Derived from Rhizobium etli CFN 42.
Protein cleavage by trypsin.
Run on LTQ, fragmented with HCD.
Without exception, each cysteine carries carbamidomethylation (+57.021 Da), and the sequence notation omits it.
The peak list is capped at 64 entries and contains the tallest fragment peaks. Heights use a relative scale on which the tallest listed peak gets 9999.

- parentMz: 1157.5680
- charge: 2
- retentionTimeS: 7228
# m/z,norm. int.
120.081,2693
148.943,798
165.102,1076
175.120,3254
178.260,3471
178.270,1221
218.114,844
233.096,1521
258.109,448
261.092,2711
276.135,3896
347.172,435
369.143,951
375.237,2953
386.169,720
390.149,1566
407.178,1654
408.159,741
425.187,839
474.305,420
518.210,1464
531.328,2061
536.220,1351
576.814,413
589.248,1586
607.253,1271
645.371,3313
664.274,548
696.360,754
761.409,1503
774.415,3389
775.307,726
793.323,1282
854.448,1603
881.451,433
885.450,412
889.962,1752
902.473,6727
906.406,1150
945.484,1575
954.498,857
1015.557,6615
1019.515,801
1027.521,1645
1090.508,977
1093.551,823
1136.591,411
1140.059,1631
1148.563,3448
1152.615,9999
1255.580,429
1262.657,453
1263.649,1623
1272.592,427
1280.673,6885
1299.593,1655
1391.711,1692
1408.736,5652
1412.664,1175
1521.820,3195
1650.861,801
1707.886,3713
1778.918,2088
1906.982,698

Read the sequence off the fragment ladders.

Precursor neutral mass is 2313.121 Da (m/z 1157.5680, charge state 2+).

Stepping through the y ions from the C-terminus, beginning from water plus a proton (19.018):
y1 175.120: +156.102 = R
y3 375.237: +200.117 = a gap, perhaps L/I + S, or T + V
y4 474.305: +99.068 = V
y5 531.328: +57.023 = G
y6 645.371: +114.043 = N
y7 774.415: +129.044 = E
y8 902.473: +128.058 = Q
y9 1015.557: +113.084 = L/I
y10 1152.615: +137.058 = H
y11 1280.673: +128.058 = Q
y12 1408.736: +128.063 = Q
y13 1521.820: +113.084 = L/I
y14 1650.861: +129.041 = E
y15 1707.886: +57.025 = G
y16 1778.918: +71.032 = A
y17 1906.982: +128.064 = Q
End of the y ladder to MH+: 407.15 = a gap (residues unknown)

b ladder, starting at 1.007 for a proton, read from the N-terminus:
b2 261.092: +260.085 = a gap, perhaps E + M
b3 408.159: +147.067 = F
b4 536.220: +128.061 = Q
b5 607.253: +71.033 = A
b6 664.274: +57.021 = G
b7 793.323: +129.049 = E
b8 906.406: +113.083 = L/I
b? 1299.593: +393.187 = a gap (residues unknown)
b? 1412.664: +113.071 = L/I

From these steps alone: [260.085 Da]FQAGELQQHLQENGV[200.117 Da]R. Each L may be isoleucine.

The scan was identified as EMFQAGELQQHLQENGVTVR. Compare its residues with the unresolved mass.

EM weighs 260.083, for the gap of 260.085.
TV weighs 200.116, for the gap of 200.117.
Total: 2313.117 Da calculated, 2313.121 Da from the precursor.

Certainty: 99%
Peak annotations: 120.081 [imm. F], 175.120 [y1], 233.096 [a2], 258.109 [QE internal], 261.092 [b2], 276.135 [FQ internal], 347.172 [FQA internal], 375.237 [y3], 386.169 [QAGE internal], 390.149 [b3-H2O], 407.178 [MFQ internal], 408.159 [b3], 474.305 [y4], 518.210 [b4-H2O], 531.328 [y5], 536.220 [b4], 576.814 [y10^2], 589.248 [b5-H2O], 607.253 [b5], 645.371 [y6], 664.274 [b6], 696.360 [y12-NH3^2], 761.409 [y13^2], 774.415 [y7], 775.307 [b7-H2O], 793.323 [b7], 854.448 [y15^2], 881.451 [y16-NH3^2], 885.450 [y8-NH3], 889.962 [y16^2], 902.473 [y8], 906.406 [b8], 945.484 [y17-NH3^2], 1015.557 [y9], 1027.521 [y18^2], 1148.563 [parent-H2O^2], 1152.615 [y10], 1262.657 [y11-H2O], 1263.649 [y11-NH3], 1280.673 [y11], 1299.593 [b11], 1391.711 [y12-NH3], 1408.736 [y12], 1412.664 [b12], 1521.820 [y13], 1650.861 [y14], 1707.886 [y15], 1778.918 [y16], 1906.982 [y17]